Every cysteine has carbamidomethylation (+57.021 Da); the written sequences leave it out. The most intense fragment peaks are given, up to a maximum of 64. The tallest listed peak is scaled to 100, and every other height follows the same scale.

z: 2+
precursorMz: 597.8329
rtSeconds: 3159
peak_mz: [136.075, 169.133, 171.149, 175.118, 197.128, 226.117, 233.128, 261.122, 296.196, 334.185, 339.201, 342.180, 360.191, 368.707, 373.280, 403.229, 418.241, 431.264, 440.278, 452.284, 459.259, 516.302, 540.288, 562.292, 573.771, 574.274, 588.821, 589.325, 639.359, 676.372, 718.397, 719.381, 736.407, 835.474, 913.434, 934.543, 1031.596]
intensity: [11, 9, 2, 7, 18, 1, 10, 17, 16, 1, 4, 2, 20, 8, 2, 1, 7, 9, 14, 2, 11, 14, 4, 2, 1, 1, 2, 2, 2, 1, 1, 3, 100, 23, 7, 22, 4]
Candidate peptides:
* YPVVPVHLDR (99%)
PTMs: none
Elemental formula: C56H87N15O14
Precursor error: -3.7 ppm
Matched intensity: 90%
Bonds covered: 8 of 9
Source protein: Non-secretory ribonuclease (RNASE2, P10153)
Position in protein: 150-159
Residues whose order the peaks leave open: L8-D9
Annotated peaks: y1 = 175.118, y3 = 403.229, y4 = 540.288, y5 = 639.359, y6 = 736.407, y6++ = 368.707, y7 = 835.474, y7++ = 418.241, y8 = 934.543, y9 = 1031.596, y9++ = 516.302, b2 = 261.122, b3 = 360.191, b4 = 459.259, y6-H2O = 718.397, y6-NH3 = 719.381, b3-H2O = 342.180, a2 = 233.128, a4 = 431.264, precursor-NH3++ = 589.325, int. PV-CO = 169.133, int. PV = 197.128, int. PVV = 296.196, int. PVH = 334.185, int. PVHLD = 562.292, Y immonium = 136.075

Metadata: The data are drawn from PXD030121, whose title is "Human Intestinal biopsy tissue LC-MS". Biological source: Homo sapiens. Experimental condition: material: colon biopsy tissue; clinical group: severe ulcerative colitis; treatment: none (no infliximab history). The protein sample was treated with trypsin for digestion. How were the spectra acquired? On Orbitrap Exploris 480, using HCD.